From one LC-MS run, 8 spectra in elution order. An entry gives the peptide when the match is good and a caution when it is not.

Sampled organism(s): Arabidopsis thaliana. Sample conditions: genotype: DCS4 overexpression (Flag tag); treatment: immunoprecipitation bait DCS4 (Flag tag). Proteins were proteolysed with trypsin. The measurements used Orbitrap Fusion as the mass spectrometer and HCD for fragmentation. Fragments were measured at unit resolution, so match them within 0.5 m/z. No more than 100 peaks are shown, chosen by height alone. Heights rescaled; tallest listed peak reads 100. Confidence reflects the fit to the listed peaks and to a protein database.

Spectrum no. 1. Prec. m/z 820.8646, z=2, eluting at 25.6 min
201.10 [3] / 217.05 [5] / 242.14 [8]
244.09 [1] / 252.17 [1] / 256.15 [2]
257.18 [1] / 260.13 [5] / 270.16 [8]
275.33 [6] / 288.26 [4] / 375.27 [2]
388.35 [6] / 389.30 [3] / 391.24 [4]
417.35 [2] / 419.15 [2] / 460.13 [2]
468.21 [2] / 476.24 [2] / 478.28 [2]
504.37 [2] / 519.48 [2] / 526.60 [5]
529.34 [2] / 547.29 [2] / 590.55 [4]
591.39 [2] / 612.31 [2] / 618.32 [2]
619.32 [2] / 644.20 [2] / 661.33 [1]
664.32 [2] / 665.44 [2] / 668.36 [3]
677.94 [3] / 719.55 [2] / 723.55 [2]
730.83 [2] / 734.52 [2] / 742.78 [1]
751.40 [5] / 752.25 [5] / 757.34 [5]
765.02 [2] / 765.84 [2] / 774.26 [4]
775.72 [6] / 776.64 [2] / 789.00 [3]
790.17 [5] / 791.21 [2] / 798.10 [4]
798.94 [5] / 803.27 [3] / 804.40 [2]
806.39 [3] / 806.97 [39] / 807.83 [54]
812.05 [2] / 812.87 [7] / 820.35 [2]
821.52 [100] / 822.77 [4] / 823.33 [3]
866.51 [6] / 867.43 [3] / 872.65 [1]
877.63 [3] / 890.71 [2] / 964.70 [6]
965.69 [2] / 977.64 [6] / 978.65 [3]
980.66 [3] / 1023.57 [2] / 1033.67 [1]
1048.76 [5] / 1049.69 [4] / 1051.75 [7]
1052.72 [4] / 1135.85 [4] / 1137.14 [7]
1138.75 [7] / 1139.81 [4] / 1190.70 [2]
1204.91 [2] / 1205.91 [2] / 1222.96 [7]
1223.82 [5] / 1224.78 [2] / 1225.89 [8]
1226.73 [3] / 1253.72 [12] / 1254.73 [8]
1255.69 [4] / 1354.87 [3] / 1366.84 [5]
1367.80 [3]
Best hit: M(ox)S(-h2o)AMSSASDNASDLKK
Estimated confidence: highly likely, 85%
Share of listed intensity explained: 28%
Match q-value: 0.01
Marked peaks: 275.33 = y2, 388.35 = y3, 590.55 = y5, 775.72 = y7, 890.71 = y8, 977.64 = y9, 1048.76 = y10, 1135.85 = y11, 1222.96 = y12, 288.26 = b3, 751.40 = b8, 866.51 = b9, 980.66 = b10, 1051.75 = b11, 1138.75 = b12, 1253.72 = b13, 1366.84 = b14, 872.65 = y8-H2O, 1204.91 = y12-H2O, 1205.91 = y12-NH3, 270.16 = b3-H2O, 1033.67 = b11-H2O, 391.24 = a4, 591.39 = y5 13C, 776.64 = y7 13C, 867.43 = b9 13C, 978.65 = y9 13C, 1052.72 = b11 13C, 1139.81 = b12 13C, 1223.82 = y12 13C, 1254.73 = b13 13C, 1367.80 = b14 13C

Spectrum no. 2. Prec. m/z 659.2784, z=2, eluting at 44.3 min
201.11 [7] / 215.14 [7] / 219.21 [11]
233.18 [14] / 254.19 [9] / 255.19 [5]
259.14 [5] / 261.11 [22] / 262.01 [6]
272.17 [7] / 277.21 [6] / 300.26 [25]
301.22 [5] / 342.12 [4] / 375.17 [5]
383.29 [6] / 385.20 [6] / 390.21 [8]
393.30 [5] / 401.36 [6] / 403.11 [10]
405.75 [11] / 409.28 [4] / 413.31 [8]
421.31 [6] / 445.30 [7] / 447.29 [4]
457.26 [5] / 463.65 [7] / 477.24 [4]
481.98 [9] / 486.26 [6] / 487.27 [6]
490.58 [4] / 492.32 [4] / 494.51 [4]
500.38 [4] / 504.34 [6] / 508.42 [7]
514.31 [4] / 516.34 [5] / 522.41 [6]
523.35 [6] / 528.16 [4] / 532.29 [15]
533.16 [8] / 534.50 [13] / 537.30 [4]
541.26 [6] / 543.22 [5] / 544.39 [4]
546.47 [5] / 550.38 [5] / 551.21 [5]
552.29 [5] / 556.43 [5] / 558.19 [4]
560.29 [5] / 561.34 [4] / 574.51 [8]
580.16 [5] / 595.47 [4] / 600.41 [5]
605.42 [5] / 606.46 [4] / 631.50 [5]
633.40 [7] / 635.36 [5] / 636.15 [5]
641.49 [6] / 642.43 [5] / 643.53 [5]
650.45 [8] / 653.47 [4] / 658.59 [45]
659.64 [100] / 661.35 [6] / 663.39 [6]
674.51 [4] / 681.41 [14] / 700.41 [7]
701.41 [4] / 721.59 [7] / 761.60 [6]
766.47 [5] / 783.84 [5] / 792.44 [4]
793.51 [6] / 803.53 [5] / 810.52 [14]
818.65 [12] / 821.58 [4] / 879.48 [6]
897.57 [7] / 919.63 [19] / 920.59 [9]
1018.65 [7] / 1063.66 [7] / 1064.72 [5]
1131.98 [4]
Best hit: MEESGFESTTIS
Estimated confidence: almost certain, 99%
Share of listed intensity explained: 19%
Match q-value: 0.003
Cleavage: one end was not made by the enzyme
Marked peaks: 219.21 = y2, 421.31 = y4, 508.42 = y5, 261.11 = b2, 390.21 = b3, 477.24 = b4, 534.50 = b5, 681.41 = b6, 810.52 = b7, 897.57 = b8, 516.34 = b5-H2O, 663.39 = b6-H2O, 792.44 = b7-H2O, 879.48 = b8-H2O, 233.18 = a2, 650.45 = precursor-H2O²⁺

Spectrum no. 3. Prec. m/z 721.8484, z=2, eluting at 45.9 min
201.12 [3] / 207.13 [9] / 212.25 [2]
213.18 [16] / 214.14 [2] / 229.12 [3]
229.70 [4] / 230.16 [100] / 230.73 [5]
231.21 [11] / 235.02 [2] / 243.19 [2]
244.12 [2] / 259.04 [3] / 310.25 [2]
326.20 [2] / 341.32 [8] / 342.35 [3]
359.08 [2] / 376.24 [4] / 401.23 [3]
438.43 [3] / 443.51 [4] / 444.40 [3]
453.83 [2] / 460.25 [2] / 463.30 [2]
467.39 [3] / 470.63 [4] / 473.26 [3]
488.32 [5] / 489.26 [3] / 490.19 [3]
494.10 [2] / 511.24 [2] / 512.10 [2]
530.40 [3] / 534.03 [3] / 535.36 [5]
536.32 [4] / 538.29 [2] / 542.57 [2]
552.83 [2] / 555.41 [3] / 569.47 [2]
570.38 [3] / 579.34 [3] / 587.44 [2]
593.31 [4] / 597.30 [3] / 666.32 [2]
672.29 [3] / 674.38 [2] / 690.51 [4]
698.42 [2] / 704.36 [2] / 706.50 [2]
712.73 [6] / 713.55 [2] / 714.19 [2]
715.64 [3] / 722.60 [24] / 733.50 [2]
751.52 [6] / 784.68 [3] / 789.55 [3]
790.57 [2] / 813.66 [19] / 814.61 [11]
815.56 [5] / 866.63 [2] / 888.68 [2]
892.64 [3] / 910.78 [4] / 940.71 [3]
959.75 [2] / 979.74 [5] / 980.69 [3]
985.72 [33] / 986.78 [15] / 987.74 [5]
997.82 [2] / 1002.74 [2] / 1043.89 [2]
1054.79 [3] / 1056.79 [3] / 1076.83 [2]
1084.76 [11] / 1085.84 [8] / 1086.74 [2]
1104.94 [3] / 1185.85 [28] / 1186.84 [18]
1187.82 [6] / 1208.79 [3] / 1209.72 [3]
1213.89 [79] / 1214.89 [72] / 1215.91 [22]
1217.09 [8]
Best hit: SFPRPLDGDVEPN
Estimated confidence: almost certain, 99%
Share of listed intensity explained: 56%
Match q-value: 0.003
Cleavage: one end was not made by the enzyme
Marked peaks: 230.16 = y2, 1208.79 = y11, 488.32 = b4, 813.66 = b7, 985.72 = b9, 1084.76 = b10, 1213.89 = b11, 213.18 = y2-NH3, 555.41 = y5-H2O, 207.13 = a2, 1185.85 = a11, 814.61 = b7 13C, 986.78 = b9 13C, 1085.84 = b10 13C, 1209.72 = y11 13C, 1214.89 = b11 13C

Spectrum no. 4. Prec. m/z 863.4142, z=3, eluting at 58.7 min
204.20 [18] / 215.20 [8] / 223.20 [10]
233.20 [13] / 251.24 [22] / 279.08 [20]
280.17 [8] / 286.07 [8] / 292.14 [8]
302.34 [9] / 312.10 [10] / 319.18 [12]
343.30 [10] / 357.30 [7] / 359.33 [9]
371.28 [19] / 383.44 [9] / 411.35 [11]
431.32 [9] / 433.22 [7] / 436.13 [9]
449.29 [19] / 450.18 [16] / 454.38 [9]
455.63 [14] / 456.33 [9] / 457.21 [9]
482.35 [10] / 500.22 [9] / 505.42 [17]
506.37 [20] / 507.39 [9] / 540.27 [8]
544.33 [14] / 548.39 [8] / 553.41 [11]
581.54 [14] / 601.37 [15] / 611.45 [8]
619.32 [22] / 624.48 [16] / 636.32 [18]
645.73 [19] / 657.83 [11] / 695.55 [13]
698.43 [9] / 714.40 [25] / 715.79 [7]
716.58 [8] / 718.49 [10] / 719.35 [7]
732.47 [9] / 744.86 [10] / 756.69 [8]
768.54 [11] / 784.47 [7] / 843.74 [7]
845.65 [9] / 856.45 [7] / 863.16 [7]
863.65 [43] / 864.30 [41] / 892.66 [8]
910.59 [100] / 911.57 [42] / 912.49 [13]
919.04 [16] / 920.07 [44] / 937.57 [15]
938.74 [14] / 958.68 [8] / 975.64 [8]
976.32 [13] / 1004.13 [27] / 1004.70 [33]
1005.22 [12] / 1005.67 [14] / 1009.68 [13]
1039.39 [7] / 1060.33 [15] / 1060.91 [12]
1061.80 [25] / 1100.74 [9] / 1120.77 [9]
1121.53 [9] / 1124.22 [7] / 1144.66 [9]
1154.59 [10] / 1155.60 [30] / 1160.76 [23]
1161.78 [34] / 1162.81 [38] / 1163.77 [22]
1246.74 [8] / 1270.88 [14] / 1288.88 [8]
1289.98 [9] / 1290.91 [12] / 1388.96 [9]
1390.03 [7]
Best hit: APVDVAAAAGNYTSYQVPVDVEASGH
Estimated confidence: almost certain, 99%
Share of listed intensity explained: 22%
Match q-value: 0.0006
Cleavage: one end was not made by the enzyme
Marked peaks: 371.28 = y4, 500.22 = y5, 714.40 = y7, 910.59 = y9, 1009.68 = y10, 744.86 = y14²⁺, 383.44 = b4, 482.35 = b5, 553.41 = b6, 624.48 = b7, 695.55 = b8, 937.57 = b11, 601.37 = b13²⁺, 1288.88 = b14, 1100.74 = b12 or b22-H2O²⁺, 911.57 = y9 13C

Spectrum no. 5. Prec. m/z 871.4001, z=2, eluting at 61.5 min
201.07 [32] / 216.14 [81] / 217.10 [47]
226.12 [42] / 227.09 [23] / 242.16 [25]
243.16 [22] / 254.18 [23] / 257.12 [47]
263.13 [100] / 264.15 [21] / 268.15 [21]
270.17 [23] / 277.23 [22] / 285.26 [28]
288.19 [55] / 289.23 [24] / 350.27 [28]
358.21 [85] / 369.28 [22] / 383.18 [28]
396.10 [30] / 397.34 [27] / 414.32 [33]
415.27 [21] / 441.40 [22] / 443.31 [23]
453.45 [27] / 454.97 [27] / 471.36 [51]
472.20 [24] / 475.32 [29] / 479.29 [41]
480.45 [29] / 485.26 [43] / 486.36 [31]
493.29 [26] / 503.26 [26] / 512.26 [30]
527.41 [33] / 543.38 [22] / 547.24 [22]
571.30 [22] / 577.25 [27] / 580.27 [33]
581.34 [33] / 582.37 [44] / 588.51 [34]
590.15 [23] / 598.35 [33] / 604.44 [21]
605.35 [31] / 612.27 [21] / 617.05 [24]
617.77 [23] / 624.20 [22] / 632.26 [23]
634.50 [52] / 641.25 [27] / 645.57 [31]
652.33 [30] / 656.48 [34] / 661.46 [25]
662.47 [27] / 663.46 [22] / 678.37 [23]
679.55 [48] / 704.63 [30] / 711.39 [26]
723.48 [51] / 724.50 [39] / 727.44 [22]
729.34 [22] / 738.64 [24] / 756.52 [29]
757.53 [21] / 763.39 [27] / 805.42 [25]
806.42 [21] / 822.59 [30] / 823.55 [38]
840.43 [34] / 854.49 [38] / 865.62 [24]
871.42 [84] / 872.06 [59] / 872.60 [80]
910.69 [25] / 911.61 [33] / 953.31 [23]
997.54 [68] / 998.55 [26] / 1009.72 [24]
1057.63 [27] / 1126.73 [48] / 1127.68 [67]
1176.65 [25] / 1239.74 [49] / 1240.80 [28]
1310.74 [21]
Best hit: NTSEALESFEYITTH
Estimated confidence: almost certain, 99%
Share of listed intensity explained: 25%
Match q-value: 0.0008
Cleavage: one end was not made by the enzyme
Marked peaks: 257.12 = y2, 358.21 = y3, 471.36 = y4, 634.50 = y5, 763.39 = y6, 910.69 = y7, 997.54 = y8, 1126.73 = y9, 1239.74 = y10, 1310.74 = y11, 216.14 = b2, 503.26 = b5, 285.26 = b3-H2O, 414.32 = b4-H2O, 485.26 = b5-H2O, 598.35 = b6-H2O, 727.44 = b7-H2O, 475.32 = a5, 998.55 = y8 13C, 1240.80 = y10 13C

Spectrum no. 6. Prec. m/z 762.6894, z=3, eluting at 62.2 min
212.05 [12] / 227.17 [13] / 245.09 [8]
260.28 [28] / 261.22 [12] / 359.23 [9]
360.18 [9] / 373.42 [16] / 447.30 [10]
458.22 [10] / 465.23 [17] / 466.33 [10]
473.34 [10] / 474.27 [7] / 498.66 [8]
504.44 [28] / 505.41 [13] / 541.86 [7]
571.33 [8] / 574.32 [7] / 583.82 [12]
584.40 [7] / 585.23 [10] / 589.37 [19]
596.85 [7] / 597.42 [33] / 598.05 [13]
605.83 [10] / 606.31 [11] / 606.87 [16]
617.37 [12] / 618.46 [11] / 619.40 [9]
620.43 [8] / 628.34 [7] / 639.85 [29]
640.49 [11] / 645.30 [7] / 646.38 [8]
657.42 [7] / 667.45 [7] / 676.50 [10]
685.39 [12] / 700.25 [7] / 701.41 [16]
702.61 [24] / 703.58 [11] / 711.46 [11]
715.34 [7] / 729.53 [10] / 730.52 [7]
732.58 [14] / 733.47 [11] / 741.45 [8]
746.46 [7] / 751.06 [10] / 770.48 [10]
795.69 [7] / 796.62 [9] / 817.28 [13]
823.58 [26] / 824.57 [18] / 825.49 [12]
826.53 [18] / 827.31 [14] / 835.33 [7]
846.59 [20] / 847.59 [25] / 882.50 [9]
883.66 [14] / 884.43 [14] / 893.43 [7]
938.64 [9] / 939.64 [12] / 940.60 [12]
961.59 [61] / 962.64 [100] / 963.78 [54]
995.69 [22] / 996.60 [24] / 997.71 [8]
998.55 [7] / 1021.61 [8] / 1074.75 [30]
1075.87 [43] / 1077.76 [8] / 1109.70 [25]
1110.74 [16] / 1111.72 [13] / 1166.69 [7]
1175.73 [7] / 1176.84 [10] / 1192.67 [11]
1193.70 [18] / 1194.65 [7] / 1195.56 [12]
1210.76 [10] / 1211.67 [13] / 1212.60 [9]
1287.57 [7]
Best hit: LFKEEWFETEIM(ox)PDDDPK via the M+1 peak
Estimated confidence: about even, 45%
Next best: LRNGGSSSSQVYDMTLQNDGR via the M+1 peak [less likely, 10%]
Marked peaks (best match): 359.23 = y3, 589.37 = y5, 1075.87 = y9, 884.43 = y14²⁺, 1109.70 = b8, 1210.76 = b9, 605.83 = b9²⁺, 1021.61 = b16²⁺, 571.33 = y5-H2O, 962.64 = b7-H2O, 963.78 = b7-H2O 13C, 1110.74 = b8 13C

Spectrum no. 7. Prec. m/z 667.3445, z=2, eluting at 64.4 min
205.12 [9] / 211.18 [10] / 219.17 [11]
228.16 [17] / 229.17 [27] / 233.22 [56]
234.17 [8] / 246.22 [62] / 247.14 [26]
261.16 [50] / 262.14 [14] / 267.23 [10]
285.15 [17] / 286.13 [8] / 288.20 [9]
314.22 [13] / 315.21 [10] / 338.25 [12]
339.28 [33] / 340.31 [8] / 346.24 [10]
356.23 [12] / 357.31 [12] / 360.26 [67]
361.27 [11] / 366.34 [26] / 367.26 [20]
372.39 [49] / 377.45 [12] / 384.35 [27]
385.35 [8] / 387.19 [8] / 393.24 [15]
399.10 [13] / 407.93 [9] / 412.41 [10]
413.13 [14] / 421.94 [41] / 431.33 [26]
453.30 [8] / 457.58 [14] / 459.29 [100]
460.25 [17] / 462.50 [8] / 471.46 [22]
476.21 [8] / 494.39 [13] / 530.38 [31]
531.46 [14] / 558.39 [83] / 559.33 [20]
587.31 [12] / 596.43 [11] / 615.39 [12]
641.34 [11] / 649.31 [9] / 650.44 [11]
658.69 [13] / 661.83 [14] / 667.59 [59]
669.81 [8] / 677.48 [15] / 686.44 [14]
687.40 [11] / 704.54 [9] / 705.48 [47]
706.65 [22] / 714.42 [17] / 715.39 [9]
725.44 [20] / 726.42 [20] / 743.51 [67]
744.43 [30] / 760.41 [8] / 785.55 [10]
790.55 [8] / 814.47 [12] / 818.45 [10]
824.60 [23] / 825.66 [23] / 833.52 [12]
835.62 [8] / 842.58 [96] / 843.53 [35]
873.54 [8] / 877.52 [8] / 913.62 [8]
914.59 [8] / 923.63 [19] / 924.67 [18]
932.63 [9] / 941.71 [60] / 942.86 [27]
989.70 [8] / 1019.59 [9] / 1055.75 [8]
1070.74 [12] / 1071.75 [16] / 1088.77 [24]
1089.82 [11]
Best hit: QVGVPDM(ox)VVFLN
Estimated confidence: almost certain, 99%
Share of listed intensity explained: 28%
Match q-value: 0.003
Cleavage: one end was not made by the enzyme
Marked peaks: 246.22 = y2, 393.24 = y3, 384.35 = b4, 596.43 = b6, 743.51 = b7, 842.58 = b8, 941.71 = b9, 1088.77 = b10, 932.63 = y8-H2O, 211.18 = b2-NH3, 267.23 = b3-H2O, 366.34 = b4-H2O, 725.44 = b7-H2O, 923.63 = b9-H2O, 658.69 = precursor-H2O²⁺, 385.35 = b4 13C, 744.43 = b7 13C, 843.53 = b8 13C, 942.86 = b9 13C, 1089.82 = b10 13C

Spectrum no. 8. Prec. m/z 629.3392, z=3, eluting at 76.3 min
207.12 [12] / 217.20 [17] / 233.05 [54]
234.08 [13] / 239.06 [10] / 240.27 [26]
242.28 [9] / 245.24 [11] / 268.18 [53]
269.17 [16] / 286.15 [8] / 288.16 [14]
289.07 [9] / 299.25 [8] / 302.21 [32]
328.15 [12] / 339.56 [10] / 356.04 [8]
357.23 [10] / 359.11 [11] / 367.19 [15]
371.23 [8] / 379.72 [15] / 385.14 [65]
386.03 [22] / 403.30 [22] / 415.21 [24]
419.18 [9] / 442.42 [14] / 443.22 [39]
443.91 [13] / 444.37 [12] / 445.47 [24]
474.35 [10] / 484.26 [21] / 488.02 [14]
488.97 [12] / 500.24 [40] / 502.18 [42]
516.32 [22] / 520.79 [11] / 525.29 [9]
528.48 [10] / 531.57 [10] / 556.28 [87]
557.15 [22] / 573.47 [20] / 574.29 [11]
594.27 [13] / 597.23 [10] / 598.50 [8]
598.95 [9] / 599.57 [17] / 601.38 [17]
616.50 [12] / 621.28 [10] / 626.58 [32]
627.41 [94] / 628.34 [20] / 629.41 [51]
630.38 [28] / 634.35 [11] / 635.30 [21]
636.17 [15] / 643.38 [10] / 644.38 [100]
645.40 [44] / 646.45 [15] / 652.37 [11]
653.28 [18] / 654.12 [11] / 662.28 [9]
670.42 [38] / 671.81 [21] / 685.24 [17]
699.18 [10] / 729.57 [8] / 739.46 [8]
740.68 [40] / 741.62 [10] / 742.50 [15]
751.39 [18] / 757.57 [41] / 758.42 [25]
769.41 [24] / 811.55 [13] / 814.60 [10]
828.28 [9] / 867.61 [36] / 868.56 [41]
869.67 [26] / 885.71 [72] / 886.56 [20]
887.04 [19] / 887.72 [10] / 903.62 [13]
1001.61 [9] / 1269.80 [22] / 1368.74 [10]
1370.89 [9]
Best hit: QPAYLALQPFGTVPAVVD
Estimated confidence: highly likely, 90%
Share of listed intensity explained: 22%
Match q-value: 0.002
Cleavage: one end was not made by the enzyme
Marked peaks: 233.05 = y2, 403.30 = y4, 500.24 = y5, 599.57 = y6, 1001.61 = y10, 573.47 = b5, 885.71 = b8, 742.50 = b14²⁺, 867.61 = b8-H2O, 729.57 = a7, 644.38 = b6 or b12²⁺, 739.46 = b7-H2O or y8-H2O, 757.57 = y8 or b7, 886.56 = b8 13C